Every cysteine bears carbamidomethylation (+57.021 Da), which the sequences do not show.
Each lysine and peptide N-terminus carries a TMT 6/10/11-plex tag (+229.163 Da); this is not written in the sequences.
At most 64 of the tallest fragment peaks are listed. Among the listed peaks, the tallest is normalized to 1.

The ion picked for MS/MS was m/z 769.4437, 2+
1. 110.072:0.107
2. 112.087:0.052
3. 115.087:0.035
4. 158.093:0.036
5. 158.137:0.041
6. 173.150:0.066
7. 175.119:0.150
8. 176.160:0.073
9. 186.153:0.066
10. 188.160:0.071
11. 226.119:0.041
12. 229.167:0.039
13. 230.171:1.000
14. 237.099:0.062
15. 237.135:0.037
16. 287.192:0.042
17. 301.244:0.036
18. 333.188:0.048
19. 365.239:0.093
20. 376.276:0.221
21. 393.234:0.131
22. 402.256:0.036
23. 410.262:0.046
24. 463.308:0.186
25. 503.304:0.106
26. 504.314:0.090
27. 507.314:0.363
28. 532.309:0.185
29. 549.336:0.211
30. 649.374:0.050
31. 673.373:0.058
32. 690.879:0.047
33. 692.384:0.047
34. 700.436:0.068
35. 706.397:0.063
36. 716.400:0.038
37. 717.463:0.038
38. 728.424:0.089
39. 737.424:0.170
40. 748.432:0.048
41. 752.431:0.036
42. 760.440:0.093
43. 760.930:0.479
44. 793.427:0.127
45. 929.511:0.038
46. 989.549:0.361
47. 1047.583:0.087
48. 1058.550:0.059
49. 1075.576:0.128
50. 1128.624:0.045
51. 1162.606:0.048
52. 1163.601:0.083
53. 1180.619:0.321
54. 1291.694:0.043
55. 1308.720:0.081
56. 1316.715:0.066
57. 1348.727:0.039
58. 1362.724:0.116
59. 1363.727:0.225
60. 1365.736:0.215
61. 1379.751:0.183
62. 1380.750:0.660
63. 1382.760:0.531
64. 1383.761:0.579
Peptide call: YRPVSGGESK (confidence 99%)
Modifications: only the fixed ones
Molecular formula: C62[13C]8H114N16[15N]2O20
Mass error: +4.1 ppm
Intensity explained: 42%
Cleavages seen: 7 of 9
Protein: Collagen alpha-1(XII) chain (Col12a1, Q60847)
Position in protein: 757-766
Organism: Mus musculus
Observed mass: 1536.873 Da
Order not fixed by the main ion series: P3-V4, G7-E8
Assignments:
1. 110.072:0.107 [?]
2. 112.087:0.052 [immonium R-NH3]
3. 115.087:0.035 [?]
4. 158.093:0.036 [?]
5. 158.137:0.041 [?]
6. 173.150:0.066 [?]
7. 175.119:0.150 [?]
8. 176.160:0.073 [?]
9. 186.153:0.066 [?]
10. 188.160:0.071 [?]
11. 226.119:0.041 [?]
12. 229.167:0.039 [?]
13. 230.171:1.000 [cleaved tag]
14. 237.099:0.062 [?]
15. 237.135:0.037 [?]
16. 287.192:0.042 [?]
17. 301.244:0.036 [?]
18. 333.188:0.048 [?]
19. 365.239:0.093 [a1]
20. 376.276:0.221 [y1]
21. 393.234:0.131 [b1]
22. 402.256:0.036 [?]
23. 410.262:0.046 [?]
24. 463.308:0.186 [y2]
25. 503.304:0.106 [?]
26. 504.314:0.090 [?]
27. 507.314:0.363 [?]
28. 532.309:0.185 [b2-NH3]
29. 549.336:0.211 [b2]
30. 649.374:0.050 [y4]
31. 673.373:0.058 [?]
32. 690.879:0.047 [?]
33. 692.384:0.047 [?]
34. 700.436:0.068 [?]
35. 706.397:0.063 [y5]
36. 716.400:0.038 [?]
37. 717.463:0.038 [?]
38. 728.424:0.089 [b4-NH3]
39. 737.424:0.170 [?]
40. 748.432:0.048 [?]
41. 752.431:0.036 [?]
42. 760.440:0.093 [precursor-H2O(2+)]
43. 760.930:0.479 [precursor-NH3(2+)]
44. 793.427:0.127 [y6]
45. 929.511:0.038 [b7-NH3]
46. 989.549:0.361 [y8]
47. 1047.583:0.087 [a8]
48. 1058.550:0.059 [b8-NH3]
49. 1075.576:0.128 [b8]
50. 1128.624:0.045 [y9-NH3]
51. 1162.606:0.048 [b9]
52. 1163.601:0.083 [?]
53. 1180.619:0.321 [?]
54. 1291.694:0.043 [?]
55. 1308.720:0.081 [?]
56. 1316.715:0.066 [?]
57. 1348.727:0.039 [?]
58. 1362.724:0.116 [?]
59. 1363.727:0.225 [?]
60. 1365.736:0.215 [?]
61. 1379.751:0.183 [?]
62. 1380.750:0.660 [?]
63. 1382.760:0.531 [?]
64. 1383.761:0.579 [?]

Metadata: The sample is from Mus musculus. Recorded for this sample: material: skeletal muscle. The protein sample was treated with trypsin for digestion. Mass spectrometer used: Q Exactive HF.